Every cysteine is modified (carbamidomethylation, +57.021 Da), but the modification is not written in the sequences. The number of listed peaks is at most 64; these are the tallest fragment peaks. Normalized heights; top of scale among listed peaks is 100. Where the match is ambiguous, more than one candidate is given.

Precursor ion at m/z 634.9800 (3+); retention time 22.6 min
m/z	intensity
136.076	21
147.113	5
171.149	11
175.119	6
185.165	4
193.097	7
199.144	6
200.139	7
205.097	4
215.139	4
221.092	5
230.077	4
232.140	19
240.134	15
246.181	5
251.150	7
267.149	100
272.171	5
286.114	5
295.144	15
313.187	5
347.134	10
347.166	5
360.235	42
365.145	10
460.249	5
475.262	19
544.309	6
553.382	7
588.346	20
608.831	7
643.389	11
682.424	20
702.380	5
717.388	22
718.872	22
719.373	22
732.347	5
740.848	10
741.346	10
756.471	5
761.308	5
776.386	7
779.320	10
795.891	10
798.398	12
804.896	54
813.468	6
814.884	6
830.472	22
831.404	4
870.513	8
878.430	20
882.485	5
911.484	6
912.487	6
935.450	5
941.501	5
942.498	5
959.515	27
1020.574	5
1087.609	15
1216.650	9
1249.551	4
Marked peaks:
- imm Y, 136.076
- y1, 147.113
- int(GY-CO), 193.097
- int(FG), 205.097
- int(GY), 221.092
- int(GDG), 230.077
- a2, 267.149
- b2, 295.144
- y3, 360.235
- y4, 475.262
- y9++, 544.309
- y5, 588.346
- y10++, 608.831
- y6, 717.388
- y12++, 718.872
- y12++ iso1, 719.373
- y13++, 776.386
- y14-H2O++, 795.891
- y14++, 804.896
- y7, 830.472
- y15++, 878.430
- y8-H2O, 941.501
- y8-H2O iso1, 942.498
- y8, 959.515
- y9, 1087.609
- y10, 1216.650
Top hit: FFGDGYEKELEIDGRK [confident]
Modifications: none
Formula: C86H127N21O28
Theoretical neutral mass: 1901.9159 Da
Error: +1.2 ppm
Intensity explained: 64%
Backbone bonds with an ion: 13 of 15
Neutral mass: 1901.918 Da
Residues whose order the peaks leave open: G5-Y6, G14-R15

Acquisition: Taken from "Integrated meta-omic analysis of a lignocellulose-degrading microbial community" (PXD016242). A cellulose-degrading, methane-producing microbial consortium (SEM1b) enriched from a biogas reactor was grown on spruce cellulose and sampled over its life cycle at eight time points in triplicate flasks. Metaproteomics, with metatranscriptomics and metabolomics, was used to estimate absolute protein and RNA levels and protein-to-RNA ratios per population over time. Sample details: organism: SEM1b microbial consortium (Ruminiclostridium thermocellum, Coprothermobacter proteolyticus, Methanothermobacter thermautotrophicus and others); material: cells from culture; medium: spruce cellulose medium; time: 13 h. The protease used was trypsin. For these measurements the instrument was Q Exactive and fragmentation was done by HCD.